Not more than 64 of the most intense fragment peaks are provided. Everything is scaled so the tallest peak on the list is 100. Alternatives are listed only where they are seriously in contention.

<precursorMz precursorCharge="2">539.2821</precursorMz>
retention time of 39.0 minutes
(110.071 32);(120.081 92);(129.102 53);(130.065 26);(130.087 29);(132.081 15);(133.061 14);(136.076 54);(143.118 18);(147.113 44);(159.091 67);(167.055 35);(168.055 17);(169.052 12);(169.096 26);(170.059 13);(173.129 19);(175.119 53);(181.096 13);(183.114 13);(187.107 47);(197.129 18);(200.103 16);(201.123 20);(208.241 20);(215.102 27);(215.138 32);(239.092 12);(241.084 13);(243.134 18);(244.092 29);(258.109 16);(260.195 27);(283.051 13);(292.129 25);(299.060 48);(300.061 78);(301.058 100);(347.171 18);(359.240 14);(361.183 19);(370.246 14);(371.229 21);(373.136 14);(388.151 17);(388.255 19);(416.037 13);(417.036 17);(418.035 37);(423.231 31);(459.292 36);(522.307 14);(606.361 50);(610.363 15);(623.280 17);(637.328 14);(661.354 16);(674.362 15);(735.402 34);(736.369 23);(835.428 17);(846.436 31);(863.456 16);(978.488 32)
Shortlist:
#1 VDQEFAQLK (confidence 0.80)
#2 VDQEFAQIK (confidence 0.15)
These differ only by I and L, which have the same mass.
Precursor neutral mass: 1076.550 Da
Fragment matches (first sequence): 147.113 y(1), 260.195 y(2), 388.255 y(3), 459.292 y(4), 606.361 y(5), 735.402 y(6), 863.456 y(7), 978.488 y(8), 215.102 b(2), 129.102 y(1)-H2O, 130.087 y(1)-NH3, 370.246 y(3)-H2O, 371.229 y(3)-NH3, 846.436 y(7)-NH3, 423.231 y(7)-H2O++, 187.107 a(2), 347.171 int(FAQ), 373.136 int(DQE), 120.081 imm. F

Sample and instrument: Digestion: trypsin. Spectra from Q Exactive, fragmentation method HCD.